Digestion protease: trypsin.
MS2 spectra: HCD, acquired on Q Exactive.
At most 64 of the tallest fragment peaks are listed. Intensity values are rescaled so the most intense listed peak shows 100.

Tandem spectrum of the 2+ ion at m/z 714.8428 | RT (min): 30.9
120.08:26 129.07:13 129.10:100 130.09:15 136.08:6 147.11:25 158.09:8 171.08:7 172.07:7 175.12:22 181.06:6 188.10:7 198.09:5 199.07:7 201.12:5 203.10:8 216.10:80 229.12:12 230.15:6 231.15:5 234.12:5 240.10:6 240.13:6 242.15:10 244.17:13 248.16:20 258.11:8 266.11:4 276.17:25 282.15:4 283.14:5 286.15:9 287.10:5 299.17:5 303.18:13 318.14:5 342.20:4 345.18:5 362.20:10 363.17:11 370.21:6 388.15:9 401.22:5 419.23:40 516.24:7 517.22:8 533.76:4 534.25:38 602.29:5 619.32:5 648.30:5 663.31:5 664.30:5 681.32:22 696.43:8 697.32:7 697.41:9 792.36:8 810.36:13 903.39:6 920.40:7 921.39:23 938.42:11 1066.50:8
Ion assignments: 147.11 -> y1 | 248.16 -> y2 | 362.20 -> y3 | 419.23 -> y4 | 534.25 -> y5 | 681.32 -> y6 | 810.36 -> y7 | 938.42 -> y8 | 533.76 -> y9^2+ | 216.10 -> b2 | 363.17 -> b3 | 619.32 -> b5 | 129.10 -> y1-H2O | 130.09 -> y1-NH3 | 230.15 -> y2-H2O | 345.18 -> y3-NH3 | 401.22 -> y4-H2O | 516.24 -> y5-H2O | 517.22 -> y5-NH3 | 663.31 -> y6-H2O | 664.30 -> y6-NH3 | 792.36 -> y7-H2O | 921.39 -> y8-NH3 | 198.09 -> b2-H2O | 199.07 -> b2-NH3 | 602.29 -> b5-NH3 | 188.10 -> a2 | 172.07 -> GN internal | 240.10 -> QE-H2O internal | 258.11 -> QE internal | 276.17 -> FK internal | 287.10 -> N(+0.98)GN internal | 388.15 -> N(+0.98)GNT internal | 120.08 -> immonium F
Proposed peptide: TNFKQEFN(+0.98)GNTK
Match confidence: confident, 99%
Next best: none in contention
Mods: deamidation on N8
Formula: C62H93N17O22
Calculated mass: 1427.6681 Da
Precursor mass error: +2.1 ppm
Backbone bonds with an ion: 10 of 11
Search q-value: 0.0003
Precursor neutral mass: 1427.671 Da
Residues whose order the peaks leave open: T1-N2